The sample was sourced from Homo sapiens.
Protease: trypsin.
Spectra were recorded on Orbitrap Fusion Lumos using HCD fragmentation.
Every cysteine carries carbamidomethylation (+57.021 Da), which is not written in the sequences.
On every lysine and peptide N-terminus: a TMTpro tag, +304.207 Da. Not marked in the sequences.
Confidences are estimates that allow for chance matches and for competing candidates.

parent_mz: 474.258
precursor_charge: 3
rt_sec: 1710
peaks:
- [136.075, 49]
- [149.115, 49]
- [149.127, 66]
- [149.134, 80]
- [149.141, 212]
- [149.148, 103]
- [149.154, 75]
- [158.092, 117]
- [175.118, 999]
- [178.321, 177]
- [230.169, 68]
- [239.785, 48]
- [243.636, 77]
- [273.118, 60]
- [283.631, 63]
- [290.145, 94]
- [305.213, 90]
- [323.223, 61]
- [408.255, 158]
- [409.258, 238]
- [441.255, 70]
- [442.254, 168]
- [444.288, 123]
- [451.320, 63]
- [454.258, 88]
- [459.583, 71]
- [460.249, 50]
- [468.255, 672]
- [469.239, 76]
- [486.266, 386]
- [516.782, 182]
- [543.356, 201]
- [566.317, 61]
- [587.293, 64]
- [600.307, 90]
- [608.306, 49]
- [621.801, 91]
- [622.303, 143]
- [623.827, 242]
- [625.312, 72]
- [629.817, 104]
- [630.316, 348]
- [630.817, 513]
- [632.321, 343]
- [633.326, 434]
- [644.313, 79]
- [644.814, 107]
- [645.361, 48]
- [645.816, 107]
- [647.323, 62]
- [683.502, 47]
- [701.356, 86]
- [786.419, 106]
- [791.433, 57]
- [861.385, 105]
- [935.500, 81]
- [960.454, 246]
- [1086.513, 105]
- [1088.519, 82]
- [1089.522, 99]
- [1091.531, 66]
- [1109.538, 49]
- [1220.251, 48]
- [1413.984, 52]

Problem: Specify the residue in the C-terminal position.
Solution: Arginine [R].

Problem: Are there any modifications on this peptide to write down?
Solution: No, nothing to report.

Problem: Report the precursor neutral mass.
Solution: It is 1419.752 Da, since (m/z − 1.00728) × 3 gives that value.

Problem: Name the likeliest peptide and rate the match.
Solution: RVCTNPVDR - 99%

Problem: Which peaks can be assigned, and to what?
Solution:
y1: 175.118
y2: 290.145
y4: 486.266
y4^2+: 243.636
y5: 600.307
y6: 701.356
y7: 861.385
y8: 960.454
b5: 935.500
b5^2+: 468.255
b6^2+: 516.782
b7^2+: 566.317
b8^2+: 623.827
y1-NH3: 158.092
y2-NH3: 273.118
y4-NH3: 469.239
b2-NH3: 543.356
cleaved tag: 305.213

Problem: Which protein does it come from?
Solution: General transcription factor 3C polypeptide 5 (GTF3C5, Q9Y5Q8), residues 240 to 248.